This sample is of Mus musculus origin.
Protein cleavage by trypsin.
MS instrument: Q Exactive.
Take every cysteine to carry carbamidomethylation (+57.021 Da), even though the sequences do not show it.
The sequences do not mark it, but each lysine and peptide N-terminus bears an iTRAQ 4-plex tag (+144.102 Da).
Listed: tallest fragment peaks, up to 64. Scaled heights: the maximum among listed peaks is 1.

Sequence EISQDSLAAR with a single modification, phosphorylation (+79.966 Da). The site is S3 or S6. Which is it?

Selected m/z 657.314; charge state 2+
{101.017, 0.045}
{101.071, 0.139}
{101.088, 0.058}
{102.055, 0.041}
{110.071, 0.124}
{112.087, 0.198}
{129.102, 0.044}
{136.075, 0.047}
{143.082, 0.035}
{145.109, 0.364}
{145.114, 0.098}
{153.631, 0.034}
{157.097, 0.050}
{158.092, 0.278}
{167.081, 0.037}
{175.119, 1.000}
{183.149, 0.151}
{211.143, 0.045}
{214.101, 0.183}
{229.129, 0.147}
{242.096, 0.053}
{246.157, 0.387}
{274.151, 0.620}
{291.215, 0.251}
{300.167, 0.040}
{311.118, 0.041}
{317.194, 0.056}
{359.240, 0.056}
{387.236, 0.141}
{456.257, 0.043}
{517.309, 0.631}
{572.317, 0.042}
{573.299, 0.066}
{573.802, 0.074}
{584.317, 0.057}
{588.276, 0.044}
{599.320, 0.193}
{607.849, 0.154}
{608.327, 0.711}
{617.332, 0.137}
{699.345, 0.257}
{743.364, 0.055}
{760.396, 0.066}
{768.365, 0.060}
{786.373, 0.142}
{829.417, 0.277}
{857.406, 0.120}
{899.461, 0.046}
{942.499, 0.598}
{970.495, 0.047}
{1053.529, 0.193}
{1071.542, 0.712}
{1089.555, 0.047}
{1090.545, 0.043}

Putting the modification on S3 matches y5 at 517.309 and y7 at 760.396; putting it on S6 does not. EIS[+79.9663]QDSLAAR, modified at S3.

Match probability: 99%
Peak annotations: 101.071 is Q immonium; 102.055 is E immonium; 112.087 is R-NH3 immonium; 143.082 is int(AA); 145.109 is intact tag; 158.092 is y1-NH3; 175.119 is y1; 229.129 is y2-NH3; 246.157 is y2; 274.151 is b1; 300.167 is y3-NH3; 317.194 is y3; 359.240 is a2; 387.236 is b2; 456.257 is b3-H3PO4; 517.309 is y5; 584.317 is b4-H3PO4; 608.327 is parent-H3PO4^2; 699.345 is b5-H3PO4; 743.364 is y7-NH3; 760.396 is y7; 786.373 is b6-H3PO4; 829.417 is y8-H3PO4; 899.461 is b7-H3PO4; 942.499 is y9-H3PO4; 970.495 is b8-H3PO4